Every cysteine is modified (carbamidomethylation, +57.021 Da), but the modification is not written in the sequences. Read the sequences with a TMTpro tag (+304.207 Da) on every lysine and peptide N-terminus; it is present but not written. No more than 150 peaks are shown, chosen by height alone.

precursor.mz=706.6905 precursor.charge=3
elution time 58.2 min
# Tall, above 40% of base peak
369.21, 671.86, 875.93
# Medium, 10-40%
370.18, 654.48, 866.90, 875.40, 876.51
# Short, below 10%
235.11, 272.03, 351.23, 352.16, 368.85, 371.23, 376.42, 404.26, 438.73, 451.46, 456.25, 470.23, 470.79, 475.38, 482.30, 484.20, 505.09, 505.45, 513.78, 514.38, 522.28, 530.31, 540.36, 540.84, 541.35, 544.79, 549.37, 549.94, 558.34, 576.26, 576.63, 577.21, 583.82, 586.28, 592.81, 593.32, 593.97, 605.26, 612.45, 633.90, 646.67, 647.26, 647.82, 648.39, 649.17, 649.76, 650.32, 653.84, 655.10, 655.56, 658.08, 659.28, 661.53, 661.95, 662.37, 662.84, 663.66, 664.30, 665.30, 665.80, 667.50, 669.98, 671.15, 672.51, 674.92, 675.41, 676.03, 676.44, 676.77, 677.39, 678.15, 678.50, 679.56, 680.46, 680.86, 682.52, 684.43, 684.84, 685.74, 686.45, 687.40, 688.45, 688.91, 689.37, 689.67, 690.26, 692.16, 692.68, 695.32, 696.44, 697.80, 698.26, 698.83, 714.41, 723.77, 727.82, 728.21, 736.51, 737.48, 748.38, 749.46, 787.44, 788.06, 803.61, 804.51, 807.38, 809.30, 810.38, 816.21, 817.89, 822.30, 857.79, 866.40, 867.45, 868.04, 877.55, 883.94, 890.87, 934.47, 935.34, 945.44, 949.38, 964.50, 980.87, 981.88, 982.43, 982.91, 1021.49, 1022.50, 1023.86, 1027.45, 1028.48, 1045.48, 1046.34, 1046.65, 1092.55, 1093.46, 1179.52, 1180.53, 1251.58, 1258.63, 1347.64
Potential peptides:
  VATEPHSASWTYDPPR (99%)
Modified residues: only the fixed ones | Precursor error: -0.3 ppm | Matched intensity: 28% | Cleavages seen: 9 of 15 | Protein: Putative DNA-binding protein (KY5_5984c, A0A291QHC9) | Location: 157-172 | Precursor neutral mass: 2117.050 Da
Peak identities: y3-18 351.23, y3-18 isotope 352.16, y3 369.21, y3 isotope 370.18, b1 404.26, b8^2+ 549.37, b3 576.26, b9^2+ 592.81, y5 647.26, b4-18 687.40, b4-18 isotope 688.45, b11^2+ 736.51, y6 748.38, y6 isotope 749.46, b13-18^2+ or b13-17^2+ 866.90, b13^2+ 875.40, y7 934.47, y8 1021.49, y8 isotope 1022.50, y9 1092.55, y9 isotope 1093.46, y10 1179.52, y10 isotope 1180.53

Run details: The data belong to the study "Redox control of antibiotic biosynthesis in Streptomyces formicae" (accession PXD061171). Organism(s): Streptomyces formicae. Recorded for this sample: material: whole-cell biomass; medium: SFM agar; time: 5 days growth. Protease: trypsin. Acquisition details: instrument Orbitrap Eclipse, fragmentation CID. The fragment scans are low resolution (about ±0.5 m/z).